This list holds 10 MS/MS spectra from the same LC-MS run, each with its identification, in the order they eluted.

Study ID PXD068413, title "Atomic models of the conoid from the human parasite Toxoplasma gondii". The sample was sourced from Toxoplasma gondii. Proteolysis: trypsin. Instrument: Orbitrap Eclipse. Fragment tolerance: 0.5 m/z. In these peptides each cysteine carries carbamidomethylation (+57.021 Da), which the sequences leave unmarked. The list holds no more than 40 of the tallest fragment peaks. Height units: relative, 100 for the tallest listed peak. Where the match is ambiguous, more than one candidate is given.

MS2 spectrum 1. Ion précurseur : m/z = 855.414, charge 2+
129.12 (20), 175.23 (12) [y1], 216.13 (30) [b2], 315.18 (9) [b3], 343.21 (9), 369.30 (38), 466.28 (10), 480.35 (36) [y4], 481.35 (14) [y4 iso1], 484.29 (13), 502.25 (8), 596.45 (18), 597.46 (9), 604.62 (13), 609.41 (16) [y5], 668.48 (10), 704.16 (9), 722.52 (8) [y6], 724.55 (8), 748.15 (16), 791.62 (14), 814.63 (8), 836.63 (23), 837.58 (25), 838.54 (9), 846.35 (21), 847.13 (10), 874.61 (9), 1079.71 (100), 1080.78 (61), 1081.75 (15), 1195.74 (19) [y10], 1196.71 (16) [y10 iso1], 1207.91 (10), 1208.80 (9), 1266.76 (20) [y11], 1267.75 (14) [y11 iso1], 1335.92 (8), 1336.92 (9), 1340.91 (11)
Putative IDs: {"TNVQAGCQQIEPHAR as its M+1 isotope": "99%"}
Protein's organism: Toxoplasma gondii

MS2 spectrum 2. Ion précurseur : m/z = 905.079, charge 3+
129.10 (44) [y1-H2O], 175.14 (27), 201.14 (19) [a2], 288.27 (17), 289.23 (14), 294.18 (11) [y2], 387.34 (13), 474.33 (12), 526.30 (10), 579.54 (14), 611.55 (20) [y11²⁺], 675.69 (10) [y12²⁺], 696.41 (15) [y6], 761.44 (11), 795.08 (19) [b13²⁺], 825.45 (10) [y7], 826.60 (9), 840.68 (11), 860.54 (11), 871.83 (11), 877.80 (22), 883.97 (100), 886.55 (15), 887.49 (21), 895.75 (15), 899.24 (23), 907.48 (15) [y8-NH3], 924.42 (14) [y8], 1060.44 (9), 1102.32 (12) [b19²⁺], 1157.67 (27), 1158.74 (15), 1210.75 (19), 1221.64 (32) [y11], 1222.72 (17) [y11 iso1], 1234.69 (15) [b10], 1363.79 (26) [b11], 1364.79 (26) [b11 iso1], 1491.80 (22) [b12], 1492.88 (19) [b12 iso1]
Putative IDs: {"EVLAYREDEEEKPAEVEGESEM(+15.99)K as its M+1 isotope": "90%"}
Protein's organism: Toxoplasma gondii

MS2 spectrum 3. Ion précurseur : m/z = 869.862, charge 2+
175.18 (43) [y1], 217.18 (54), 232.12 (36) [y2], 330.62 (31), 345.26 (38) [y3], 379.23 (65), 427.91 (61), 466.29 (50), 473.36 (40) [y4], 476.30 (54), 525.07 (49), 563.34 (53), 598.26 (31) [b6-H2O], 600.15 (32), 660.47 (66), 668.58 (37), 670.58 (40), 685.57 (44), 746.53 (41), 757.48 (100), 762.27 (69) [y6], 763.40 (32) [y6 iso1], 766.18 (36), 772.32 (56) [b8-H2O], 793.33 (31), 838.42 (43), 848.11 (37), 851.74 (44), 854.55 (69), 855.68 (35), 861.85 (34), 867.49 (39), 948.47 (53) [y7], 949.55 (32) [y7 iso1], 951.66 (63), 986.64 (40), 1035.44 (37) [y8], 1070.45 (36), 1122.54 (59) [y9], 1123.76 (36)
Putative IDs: {"EGEEGNSSWCEQLGR as its M+1 isotope": "99%"}
Protein's organism: Toxoplasma gondii

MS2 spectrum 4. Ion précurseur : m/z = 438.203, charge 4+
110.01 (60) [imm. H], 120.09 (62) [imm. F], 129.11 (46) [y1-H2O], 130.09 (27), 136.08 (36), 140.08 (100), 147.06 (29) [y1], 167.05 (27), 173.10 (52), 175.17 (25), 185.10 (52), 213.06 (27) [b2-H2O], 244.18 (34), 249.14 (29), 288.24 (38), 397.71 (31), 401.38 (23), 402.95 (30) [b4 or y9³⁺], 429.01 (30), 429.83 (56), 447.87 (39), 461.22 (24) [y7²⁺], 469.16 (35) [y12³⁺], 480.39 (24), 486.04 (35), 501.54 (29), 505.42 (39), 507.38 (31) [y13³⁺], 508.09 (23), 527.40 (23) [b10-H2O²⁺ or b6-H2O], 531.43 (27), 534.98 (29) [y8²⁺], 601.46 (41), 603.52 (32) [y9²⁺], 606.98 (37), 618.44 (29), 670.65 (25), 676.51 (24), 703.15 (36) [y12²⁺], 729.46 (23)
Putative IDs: {"ETN(+0.98)GAAHFLEHM(+15.99)TFK": "90%"}
Protein's organism: Toxoplasma gondii

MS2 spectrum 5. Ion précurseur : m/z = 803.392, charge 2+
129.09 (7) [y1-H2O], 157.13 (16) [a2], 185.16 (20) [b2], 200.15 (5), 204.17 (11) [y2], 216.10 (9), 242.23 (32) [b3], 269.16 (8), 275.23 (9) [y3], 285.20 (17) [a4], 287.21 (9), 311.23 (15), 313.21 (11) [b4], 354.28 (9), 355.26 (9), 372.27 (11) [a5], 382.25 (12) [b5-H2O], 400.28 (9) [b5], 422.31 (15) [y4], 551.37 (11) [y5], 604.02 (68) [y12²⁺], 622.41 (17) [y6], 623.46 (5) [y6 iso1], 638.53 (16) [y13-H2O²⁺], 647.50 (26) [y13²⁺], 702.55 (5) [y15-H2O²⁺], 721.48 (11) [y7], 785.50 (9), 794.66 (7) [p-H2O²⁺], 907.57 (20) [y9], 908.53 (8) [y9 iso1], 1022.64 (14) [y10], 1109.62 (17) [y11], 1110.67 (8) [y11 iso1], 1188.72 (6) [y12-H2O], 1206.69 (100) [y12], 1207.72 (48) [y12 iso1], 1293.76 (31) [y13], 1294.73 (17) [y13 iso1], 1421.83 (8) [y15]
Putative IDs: {"LAGASPSN(+0.98)GEVAEFAGK": "95%"}
Protein's organism: Toxoplasma gondii

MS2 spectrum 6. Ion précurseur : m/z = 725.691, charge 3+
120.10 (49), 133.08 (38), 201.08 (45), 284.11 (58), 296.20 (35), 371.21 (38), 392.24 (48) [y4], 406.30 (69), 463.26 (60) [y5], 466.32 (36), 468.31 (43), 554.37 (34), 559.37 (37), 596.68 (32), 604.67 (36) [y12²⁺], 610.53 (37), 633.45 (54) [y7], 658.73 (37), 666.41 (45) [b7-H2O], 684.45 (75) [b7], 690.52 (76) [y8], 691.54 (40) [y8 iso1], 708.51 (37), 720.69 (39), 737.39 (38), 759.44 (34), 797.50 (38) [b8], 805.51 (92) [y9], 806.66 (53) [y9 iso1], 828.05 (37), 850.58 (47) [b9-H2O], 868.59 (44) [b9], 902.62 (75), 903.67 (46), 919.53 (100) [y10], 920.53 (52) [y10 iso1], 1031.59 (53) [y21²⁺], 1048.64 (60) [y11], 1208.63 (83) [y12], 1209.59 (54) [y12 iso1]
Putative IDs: {"ISLSPADIAVCENN(+0.98)GGIASSAK": "95%"}
Protein's organism: Toxoplasma gondii

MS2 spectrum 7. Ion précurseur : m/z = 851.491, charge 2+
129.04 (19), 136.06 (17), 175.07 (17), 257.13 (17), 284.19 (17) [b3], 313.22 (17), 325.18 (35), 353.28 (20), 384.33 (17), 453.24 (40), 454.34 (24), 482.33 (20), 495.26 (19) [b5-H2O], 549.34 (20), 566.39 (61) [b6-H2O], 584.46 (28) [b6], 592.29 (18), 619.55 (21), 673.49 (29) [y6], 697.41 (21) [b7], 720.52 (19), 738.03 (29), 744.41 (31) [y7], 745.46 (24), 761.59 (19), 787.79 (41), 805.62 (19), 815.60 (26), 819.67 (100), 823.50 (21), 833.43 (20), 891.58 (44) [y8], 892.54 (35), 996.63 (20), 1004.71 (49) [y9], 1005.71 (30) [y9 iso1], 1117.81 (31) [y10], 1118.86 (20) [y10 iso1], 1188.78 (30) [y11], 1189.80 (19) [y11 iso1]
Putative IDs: {"GLLTQALLFAPDASKR as its M+1 isotope": "99%"}
Protein's organism: Toxoplasma gondii

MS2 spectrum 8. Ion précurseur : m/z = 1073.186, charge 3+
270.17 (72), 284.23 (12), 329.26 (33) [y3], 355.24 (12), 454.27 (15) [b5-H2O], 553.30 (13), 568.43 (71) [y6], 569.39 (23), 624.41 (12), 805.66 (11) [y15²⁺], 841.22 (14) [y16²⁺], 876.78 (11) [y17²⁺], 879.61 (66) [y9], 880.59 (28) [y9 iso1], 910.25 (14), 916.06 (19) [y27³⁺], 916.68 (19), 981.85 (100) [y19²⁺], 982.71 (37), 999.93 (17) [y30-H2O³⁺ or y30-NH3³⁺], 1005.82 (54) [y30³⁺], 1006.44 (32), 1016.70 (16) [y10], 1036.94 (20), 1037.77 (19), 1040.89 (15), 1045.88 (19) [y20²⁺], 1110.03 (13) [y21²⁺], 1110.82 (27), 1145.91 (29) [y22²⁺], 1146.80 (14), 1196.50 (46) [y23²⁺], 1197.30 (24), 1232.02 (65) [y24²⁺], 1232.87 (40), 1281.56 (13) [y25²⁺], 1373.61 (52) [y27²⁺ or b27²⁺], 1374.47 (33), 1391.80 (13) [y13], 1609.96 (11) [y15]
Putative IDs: {"DSPGDPSVATAEQPLAAAFSQCHPTLPAAPGR as its M+1 isotope": "95%"}
Protein's organism: Toxoplasma gondii

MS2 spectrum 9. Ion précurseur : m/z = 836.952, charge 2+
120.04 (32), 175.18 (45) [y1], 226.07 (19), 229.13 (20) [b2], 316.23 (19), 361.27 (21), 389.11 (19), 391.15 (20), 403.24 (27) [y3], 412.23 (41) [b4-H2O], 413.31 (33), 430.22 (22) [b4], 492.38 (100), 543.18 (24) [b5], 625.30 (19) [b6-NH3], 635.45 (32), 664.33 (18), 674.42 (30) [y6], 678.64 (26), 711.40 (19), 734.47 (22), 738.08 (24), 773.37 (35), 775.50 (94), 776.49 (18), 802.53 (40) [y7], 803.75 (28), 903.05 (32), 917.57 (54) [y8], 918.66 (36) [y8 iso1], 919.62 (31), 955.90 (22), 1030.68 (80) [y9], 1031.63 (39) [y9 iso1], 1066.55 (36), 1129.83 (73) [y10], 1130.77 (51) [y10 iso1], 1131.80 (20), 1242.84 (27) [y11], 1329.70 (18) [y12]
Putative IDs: {"DLNSLVIDQGTILDR as its M+1 isotope": "99%"}
Protein's organism: Toxoplasma gondii

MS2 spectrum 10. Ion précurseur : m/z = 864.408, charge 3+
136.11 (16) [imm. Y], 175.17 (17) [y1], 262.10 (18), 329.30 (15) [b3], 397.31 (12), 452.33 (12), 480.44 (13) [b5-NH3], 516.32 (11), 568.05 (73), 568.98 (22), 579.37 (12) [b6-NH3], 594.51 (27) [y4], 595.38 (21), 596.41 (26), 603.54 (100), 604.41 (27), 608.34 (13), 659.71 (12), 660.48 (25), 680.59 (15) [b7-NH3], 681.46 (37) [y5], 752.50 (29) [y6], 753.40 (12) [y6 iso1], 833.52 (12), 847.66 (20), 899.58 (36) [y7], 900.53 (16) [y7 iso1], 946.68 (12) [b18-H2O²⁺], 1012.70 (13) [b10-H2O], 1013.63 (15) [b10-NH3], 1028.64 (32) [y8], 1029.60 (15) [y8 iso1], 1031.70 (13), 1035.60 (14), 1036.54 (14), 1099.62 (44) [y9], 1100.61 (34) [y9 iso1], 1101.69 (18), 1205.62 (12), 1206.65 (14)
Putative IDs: {"QLSPAVTYGLCSTLAEFASCCVR as its M+1 isotope": "90%"}
Protein's organism: Toxoplasma gondii